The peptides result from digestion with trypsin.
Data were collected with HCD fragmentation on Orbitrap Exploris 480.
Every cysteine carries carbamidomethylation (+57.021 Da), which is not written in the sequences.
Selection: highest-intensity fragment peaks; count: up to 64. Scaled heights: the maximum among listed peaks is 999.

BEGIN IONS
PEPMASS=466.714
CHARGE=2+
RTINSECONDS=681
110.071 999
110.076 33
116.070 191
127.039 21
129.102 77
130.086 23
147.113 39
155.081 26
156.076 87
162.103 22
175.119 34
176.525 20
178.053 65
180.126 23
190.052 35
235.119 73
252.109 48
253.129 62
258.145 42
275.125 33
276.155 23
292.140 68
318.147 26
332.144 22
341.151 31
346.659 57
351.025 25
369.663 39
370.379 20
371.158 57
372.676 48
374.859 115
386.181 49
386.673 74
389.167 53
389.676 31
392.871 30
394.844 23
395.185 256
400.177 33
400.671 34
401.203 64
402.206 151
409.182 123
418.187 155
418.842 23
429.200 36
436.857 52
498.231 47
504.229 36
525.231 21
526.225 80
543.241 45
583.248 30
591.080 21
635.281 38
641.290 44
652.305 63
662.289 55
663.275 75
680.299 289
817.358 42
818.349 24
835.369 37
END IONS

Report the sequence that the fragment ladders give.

The precursor at m/z 466.714 with charge 2+ has a neutral mass of 931.413 Da.

Series: y; read from: C-terminus; start: water plus a proton (19.018):
y1 116.070: +97.052 = P
y2 253.129: +137.059 = H
y4 504.229: +251.100 = a gap that fits H + N (order open)
y5 641.290: +137.061 = H
y7 835.369: +194.079 = a gap that fits G + H (order open)
Subtracting the last y ion from MH+: 97.05 = P

b ions: N-terminus first, starting mass one proton (1.007):
b2 155.081: +154.074 = a gap that fits G + P (order open)
b3 292.140: +137.059 = H
b4 429.200: +137.060 = H
b5 543.241: +114.041 = N
b6 680.299: +137.058 = H
b7 817.358: +137.059 = H
From the last b ion to the whole peptide (MH+ - H2O): 97.05 = P

The complement of y 835.369 lies 57.02 from b 155.081: G

Matched peptide: PGHHNHHP. Calculated mass: 931.416 Da.

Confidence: almost certain
Peak annotations:
H immonium 110.071
y1 116.070
b2 155.081
y2-18 235.119
internal-HN 252.109
y2 253.129
internal-HH 275.125
b3 292.140
b6-17^2+ 332.144
internal-HHN 389.167
y6^2+ 389.676
b7-18^2+ 400.177
b7-17^2+ 400.671
a4 401.203
b7^2+ 409.182
y7^2+ 418.187
b4 429.200
y4 504.229
b5-18 525.231
internal-HHNH 526.225
b5 543.241
y5 641.290
a6 652.305
b6-18 662.289
b6-17 663.275
b6 680.299
b7 817.358
y7-17 818.349
y7 835.369